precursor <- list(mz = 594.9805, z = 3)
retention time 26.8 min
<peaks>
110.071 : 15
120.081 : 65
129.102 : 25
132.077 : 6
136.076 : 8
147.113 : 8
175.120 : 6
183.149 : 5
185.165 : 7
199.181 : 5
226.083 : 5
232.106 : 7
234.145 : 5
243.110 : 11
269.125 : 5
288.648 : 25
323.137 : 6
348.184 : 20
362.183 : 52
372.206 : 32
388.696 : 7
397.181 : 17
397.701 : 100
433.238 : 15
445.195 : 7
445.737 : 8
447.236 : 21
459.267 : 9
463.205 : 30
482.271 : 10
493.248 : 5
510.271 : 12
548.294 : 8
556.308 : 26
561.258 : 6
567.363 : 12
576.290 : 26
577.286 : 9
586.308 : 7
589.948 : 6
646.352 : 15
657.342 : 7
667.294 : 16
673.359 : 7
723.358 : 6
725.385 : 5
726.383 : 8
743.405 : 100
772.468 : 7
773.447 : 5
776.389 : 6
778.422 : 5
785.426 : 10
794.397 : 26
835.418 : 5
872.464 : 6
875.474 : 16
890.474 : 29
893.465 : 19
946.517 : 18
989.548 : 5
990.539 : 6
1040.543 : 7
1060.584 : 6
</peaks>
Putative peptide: HTSHLFAVFPGNQISK
Certainty: 99%
Other possibilities: nothing close
Mods: none
Molecular formula: C82H123N23O22
Error: -0.9 ppm
Matched intensity: 71%
Backbone bonds with an ion: 9 of 15
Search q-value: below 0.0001
Source protein: Glycosyl hydrolase (Amuc_1120, B2UR61)
Position in protein: 613-628
Fragment matches:
m/z 147.113: y1
m/z 234.145: y2
m/z 646.352: y6
m/z 743.405: y7
m/z 372.206: y7(2+)
m/z 890.474: y8
m/z 445.737: y8(2+)
m/z 989.548: y9
m/z 1060.584: y10
m/z 463.205: b4
m/z 232.106: b4(2+)
m/z 576.290: b5
m/z 288.648: b5(2+)
m/z 723.358: b6
m/z 362.183: b6(2+)
m/z 794.397: b7
m/z 397.701: b7(2+)
m/z 893.465: b8
m/z 447.236: b8(2+)
m/z 129.102: y1-H2O
m/z 726.383: y7-NH3
m/z 872.464: y8-H2O
m/z 445.195: b4-H2O
m/z 776.389: b7-H2O
m/z 388.696: b7-H2O(2+)
m/z 548.294: a5
m/z 243.110: internal NQ
m/z 269.125: internal PGN
m/z 397.181: internal PGNQ
m/z 510.271: internal PGNQI
m/z 110.071: immonium H
m/z 120.081: immonium F

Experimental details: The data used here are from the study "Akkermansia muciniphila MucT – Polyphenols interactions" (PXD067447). Sample species: Akkermansia muciniphila ATCC BAA-835. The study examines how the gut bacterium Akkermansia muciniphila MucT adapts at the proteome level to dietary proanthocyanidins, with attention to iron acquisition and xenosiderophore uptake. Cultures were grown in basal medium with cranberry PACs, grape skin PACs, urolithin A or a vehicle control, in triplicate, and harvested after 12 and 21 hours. Recorded for this sample: strain: MucT (ATCC BAA-835); material: cells; medium: basal medium; treatment: vehicle control; time: 12 h. The peptides come from proteins digested with trypsin. Fragment spectra were generated by HCD and measured on Orbitrap Exploris 480.